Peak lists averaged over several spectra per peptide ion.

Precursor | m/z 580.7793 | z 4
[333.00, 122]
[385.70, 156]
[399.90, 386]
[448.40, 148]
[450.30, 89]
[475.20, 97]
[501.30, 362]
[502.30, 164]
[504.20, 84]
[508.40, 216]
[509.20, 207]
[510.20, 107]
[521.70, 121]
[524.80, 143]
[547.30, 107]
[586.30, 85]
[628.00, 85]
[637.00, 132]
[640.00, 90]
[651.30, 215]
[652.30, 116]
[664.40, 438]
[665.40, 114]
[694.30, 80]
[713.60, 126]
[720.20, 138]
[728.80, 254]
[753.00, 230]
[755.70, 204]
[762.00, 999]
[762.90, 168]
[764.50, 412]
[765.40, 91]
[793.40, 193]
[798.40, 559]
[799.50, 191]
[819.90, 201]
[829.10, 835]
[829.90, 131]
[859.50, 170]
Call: FRPSYFPFTEPSAEVDVM[Oxidation]GK 90%
Monoisotopic mass: 2319.0882 Da; Source protein: Phenylalanine--tRNA ligase alpha subunit (pheS, P08312); Protein positions: 243-262; Protein's organism: Escherichia coli
Assigned peaks:
y4	450.30
y6	664.40
y7	793.40
y10++	524.80
y12++	640.00
y13++	713.60
y14++	762.00
b5	651.30
b6	798.40
b6++	399.90
b7++	448.40
b10++	637.00
b12++	728.80
b13++	764.50
b14++	829.10
y5-H2O	547.30
b10-H2O++	628.00
b5 iso1	652.30
y6 iso1	665.40
b6 iso1	799.50

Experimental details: Organism(s): Escherichia coli. Fragmentation method: CID. Expect fragment mass errors of up to 0.5 m/z.